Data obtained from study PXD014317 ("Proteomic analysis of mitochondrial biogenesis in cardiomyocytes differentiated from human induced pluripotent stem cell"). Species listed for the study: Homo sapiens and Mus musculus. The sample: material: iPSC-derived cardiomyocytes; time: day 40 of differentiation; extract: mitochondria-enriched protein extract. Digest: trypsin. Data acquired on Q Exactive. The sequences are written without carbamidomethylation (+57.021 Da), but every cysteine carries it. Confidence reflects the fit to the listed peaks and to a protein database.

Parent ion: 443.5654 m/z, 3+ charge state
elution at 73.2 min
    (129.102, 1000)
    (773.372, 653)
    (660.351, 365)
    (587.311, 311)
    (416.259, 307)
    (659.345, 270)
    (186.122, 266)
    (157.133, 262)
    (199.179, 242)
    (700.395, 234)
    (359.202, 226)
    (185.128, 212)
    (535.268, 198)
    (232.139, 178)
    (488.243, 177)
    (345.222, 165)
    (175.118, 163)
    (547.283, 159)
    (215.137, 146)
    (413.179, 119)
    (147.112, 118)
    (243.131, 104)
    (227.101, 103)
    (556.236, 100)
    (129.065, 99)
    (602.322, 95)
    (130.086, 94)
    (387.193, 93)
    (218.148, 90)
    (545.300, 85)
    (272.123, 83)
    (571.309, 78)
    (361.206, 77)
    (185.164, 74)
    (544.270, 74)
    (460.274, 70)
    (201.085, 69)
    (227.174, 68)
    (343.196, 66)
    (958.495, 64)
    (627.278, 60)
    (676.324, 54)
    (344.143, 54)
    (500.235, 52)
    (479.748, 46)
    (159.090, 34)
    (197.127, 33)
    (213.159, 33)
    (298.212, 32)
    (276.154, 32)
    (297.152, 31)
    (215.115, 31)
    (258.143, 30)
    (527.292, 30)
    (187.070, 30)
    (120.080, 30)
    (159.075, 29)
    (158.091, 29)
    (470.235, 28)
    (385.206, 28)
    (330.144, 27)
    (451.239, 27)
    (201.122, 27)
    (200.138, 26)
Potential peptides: {"VNVEEVGGEALGR": "90%"}
Mods: none
Elemental formula: C55H93N17O21
Monoisotopic mass: 1327.6732 Da
Explained intensity: 20%
Neutral mass: 1327.674 Da
Interpreted peaks:
mz,ion
416.259,y4
659.345,y7
186.122,a2
232.139,y2
345.222,y3
175.118,y1
602.322,y6
545.300,y5
500.235,y10-NH3++
215.115,y2-NH3
527.292,y5-H2O
158.091,y1-NH3